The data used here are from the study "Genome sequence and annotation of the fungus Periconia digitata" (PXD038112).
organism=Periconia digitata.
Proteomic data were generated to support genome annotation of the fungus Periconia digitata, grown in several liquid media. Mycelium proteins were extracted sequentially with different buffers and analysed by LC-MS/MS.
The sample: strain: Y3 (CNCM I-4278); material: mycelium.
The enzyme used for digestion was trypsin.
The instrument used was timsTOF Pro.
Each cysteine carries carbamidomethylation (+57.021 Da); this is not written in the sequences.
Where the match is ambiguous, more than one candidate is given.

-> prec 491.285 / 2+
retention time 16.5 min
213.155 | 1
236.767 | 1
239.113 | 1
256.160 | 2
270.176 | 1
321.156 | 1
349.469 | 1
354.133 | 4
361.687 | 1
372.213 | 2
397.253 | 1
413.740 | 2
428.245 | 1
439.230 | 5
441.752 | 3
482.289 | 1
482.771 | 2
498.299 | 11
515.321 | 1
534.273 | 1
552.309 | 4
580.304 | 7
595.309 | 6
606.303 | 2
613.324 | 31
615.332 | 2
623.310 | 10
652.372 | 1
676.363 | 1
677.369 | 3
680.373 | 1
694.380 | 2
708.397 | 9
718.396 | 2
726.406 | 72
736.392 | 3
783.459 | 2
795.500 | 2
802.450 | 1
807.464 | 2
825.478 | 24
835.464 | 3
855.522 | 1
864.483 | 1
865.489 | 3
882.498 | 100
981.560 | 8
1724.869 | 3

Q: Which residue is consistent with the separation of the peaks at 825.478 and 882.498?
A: That is a gap of 57.020, so it matches glycine (G) (residue mass 57.021).

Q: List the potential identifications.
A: VGVLDTHLK (99%)

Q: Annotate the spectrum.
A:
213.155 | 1 [?]
236.767 | 1 [?]
239.113 | 1 [internal TH]
256.160 | 2 [b3]
270.176 | 1 [?]
321.156 | 1 [?]
349.469 | 1 [?]
354.133 | 4 [?]
361.687 | 1 [?]
372.213 | 2 [?]
397.253 | 1 [y3]
413.740 | 2 [?]
428.245 | 1 [?]
439.230 | 5 [?]
441.752 | 3 [y8^2]
482.289 | 1 [?]
482.771 | 2 [prec-NH3^2]
498.299 | 11 [y4]
515.321 | 1 [?]
534.273 | 1 [?]
552.309 | 4 [?]
580.304 | 7 [?]
595.309 | 6 [y5-H2O]
606.303 | 2 [?]
613.324 | 31 [y5]
615.332 | 2 [?]
623.310 | 10 [?]
652.372 | 1 [?]
676.363 | 1 [?]
677.369 | 3 [?]
680.373 | 1 [?]
694.380 | 2 [?]
708.397 | 9 [y6-H2O]
718.396 | 2 [?]
726.406 | 72 [y6]
736.392 | 3 [?]
783.459 | 2 [?]
795.500 | 2 [?]
802.450 | 1 [?]
807.464 | 2 [y7-H2O]
825.478 | 24 [y7]
835.464 | 3 [b8]
855.522 | 1 [?]
864.483 | 1 [y8-H2O]
865.489 | 3 [?]
882.498 | 100 [y8]
981.560 | 8 [prec]
1724.869 | 3 [?]